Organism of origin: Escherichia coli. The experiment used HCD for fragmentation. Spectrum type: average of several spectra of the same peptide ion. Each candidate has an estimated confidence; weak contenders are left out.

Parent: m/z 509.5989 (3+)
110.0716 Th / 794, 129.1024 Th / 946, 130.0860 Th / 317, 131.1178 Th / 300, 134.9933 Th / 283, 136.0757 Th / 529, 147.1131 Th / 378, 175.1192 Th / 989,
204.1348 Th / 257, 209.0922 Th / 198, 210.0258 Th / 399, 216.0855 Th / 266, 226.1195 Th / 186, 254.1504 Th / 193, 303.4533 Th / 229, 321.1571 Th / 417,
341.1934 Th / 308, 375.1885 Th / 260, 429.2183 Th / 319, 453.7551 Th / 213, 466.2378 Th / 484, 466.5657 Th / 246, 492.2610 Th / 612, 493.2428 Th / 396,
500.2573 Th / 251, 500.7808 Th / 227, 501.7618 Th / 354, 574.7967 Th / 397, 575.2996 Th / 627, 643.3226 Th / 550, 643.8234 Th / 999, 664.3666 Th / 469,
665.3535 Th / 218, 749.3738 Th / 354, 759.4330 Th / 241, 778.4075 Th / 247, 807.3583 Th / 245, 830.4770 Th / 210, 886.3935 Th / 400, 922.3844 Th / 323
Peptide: LQHNELRPNSYR
Match confidence: 90%
Mods: none; Theoretical neutral mass: 1525.7750 Da; Bond coverage: 4 of 11; Stretches of unproven order: L1-Q2, E5-Y11
Fragment assignments:
175.1192,y1 +R
574.7967,y9(2+)
643.3226,y10(2+) +H
429.2183,y10(3+)
493.2428,b4
321.1571,y2-NH3
110.0716,imm H
136.0757,imm Y